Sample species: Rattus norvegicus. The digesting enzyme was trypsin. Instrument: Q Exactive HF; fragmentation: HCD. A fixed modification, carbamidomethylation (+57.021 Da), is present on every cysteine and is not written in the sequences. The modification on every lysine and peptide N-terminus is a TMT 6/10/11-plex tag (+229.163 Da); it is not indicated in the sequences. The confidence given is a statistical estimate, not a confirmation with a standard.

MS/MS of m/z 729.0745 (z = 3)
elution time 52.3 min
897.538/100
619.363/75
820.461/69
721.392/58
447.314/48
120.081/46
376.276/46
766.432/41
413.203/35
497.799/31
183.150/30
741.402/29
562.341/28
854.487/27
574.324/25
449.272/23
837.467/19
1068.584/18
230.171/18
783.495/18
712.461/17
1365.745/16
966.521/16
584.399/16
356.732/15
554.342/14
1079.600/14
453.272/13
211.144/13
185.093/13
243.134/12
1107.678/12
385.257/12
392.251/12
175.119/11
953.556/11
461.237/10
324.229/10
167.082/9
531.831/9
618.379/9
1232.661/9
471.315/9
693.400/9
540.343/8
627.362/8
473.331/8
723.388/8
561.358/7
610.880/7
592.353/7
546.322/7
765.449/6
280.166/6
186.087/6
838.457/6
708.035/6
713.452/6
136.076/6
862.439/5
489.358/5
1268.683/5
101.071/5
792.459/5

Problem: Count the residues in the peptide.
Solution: Residue count: 17.

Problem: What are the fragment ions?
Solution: 101.071 [immonium Q], 120.081 [immonium F], 175.119 [y1], 230.171 [cleaved tag], 385.257 [y3], 413.203 [internal PSID], 461.237 [b2], 574.324 [b3], 627.362 [y5], 693.400 [a4], 721.392 [b4], 741.402 [y6], 820.461 [b5], 837.467 [y7-17], 854.487 [y7], 953.556 [y8], 1068.584 [y9], 1232.661 [b9], 1365.745 [y12]

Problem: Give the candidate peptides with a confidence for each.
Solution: ACLFVPSIDVLNQNPLR
Confidence: confident

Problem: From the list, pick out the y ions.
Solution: y1, y3, y5, y6, y7, y8, y9 and y12.

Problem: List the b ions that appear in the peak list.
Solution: b2, b3, b4, b5 and b9.